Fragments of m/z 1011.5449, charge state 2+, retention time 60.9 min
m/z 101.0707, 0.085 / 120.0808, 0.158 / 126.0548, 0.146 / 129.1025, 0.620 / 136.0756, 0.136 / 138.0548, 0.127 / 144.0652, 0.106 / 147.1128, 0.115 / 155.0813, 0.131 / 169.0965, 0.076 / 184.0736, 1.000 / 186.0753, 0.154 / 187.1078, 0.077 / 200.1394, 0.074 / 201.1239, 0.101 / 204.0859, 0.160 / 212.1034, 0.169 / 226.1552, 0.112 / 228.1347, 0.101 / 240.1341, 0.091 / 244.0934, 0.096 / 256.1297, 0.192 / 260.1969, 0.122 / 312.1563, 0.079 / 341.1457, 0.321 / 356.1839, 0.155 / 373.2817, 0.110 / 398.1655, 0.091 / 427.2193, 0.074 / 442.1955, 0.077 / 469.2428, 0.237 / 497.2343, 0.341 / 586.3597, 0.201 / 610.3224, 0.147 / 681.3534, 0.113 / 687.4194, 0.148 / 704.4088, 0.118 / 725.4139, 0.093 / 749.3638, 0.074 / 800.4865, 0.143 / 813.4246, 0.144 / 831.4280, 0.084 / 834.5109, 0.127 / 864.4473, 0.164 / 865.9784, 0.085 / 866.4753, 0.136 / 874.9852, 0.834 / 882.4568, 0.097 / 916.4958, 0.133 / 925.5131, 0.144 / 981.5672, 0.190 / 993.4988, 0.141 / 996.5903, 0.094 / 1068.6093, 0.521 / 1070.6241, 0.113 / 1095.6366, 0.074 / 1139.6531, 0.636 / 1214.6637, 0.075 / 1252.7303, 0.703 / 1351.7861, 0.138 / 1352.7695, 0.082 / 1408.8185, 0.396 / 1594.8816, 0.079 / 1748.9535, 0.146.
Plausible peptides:
  ATTPGGEGVLASFFNSLLLK - 99%
Modified residues: none
Formula: C93H148N22O28
Precursor error: -4.0 ppm
Share of listed intensity explained: 57%
Cleavages seen: 13 of 19
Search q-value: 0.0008
Order not shown by the fragments: A1-T2, P4-G5, G6-E7, F14-L17
Annotated peaks: 874.9852 -> y17²⁺ | 1252.7303 -> y11 | 1139.6531 -> y10 | 129.1025 -> y1-H2O | 1068.6093 -> y9 | 1408.8185 -> y13 | 497.2343 -> internal PGGEGV | 341.1457 -> internal PGGE | 256.1297 -> b3-H2O | 981.5672 -> y8 | 212.1034 -> internal PGG | 120.0808 -> immonium F | 1748.9535 -> y17 | 925.5131 -> y18²⁺ | 1351.7861 -> y12 | 866.4753 -> y17-NH3²⁺ | 916.4958 -> y18-H2O²⁺ | 155.0813 -> b2-H2O | 834.5109 -> y7 | 260.1969 -> y2 | 147.1128 -> y1 | 373.2817 -> y3 | 201.1239 -> internal SL | 244.0934 -> internal GGE | 398.1655 -> internal PGGEG | 865.9784 -> y17-H2O²⁺ | 1594.8816 -> y15

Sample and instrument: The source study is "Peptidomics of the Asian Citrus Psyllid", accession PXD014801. The sample was sourced from Diaphorina citri. No protease digestion was performed before the peptides were measured. Analysis was carried out on Orbitrap Fusion Lumos.